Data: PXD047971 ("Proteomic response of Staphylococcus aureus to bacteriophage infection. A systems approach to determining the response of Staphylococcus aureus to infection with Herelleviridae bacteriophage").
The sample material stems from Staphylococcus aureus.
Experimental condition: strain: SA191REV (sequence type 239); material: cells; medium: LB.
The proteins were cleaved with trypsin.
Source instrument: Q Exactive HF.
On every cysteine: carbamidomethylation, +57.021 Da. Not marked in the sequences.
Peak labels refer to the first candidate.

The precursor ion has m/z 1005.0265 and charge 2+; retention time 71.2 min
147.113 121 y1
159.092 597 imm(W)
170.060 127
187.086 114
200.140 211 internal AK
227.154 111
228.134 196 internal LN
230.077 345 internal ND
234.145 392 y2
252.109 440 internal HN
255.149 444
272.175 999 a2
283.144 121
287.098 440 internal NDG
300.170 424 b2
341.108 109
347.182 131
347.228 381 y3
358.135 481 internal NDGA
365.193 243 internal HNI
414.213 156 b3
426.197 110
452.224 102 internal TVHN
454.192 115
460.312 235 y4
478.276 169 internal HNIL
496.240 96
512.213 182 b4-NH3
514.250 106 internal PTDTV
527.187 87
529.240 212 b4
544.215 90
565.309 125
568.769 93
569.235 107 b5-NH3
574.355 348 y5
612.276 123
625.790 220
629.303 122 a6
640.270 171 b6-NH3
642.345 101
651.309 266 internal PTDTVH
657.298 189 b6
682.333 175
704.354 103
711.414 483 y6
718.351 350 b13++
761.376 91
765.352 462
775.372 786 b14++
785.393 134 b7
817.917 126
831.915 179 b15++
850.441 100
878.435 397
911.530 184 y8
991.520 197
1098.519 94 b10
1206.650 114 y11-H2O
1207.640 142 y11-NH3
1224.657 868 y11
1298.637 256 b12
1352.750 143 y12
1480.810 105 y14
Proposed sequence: WLNDGAKPTDTVHNILSK (confident, 99%)
Modifications: none | Intensity explained: 74% | Bond coverage: 12 of 17 | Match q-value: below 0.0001 | Source protein: Small ribosomal subunit protein bS16 (rpsP, P66439) | Protein positions: 60-77 | Measured neutral mass: 2008.038 Da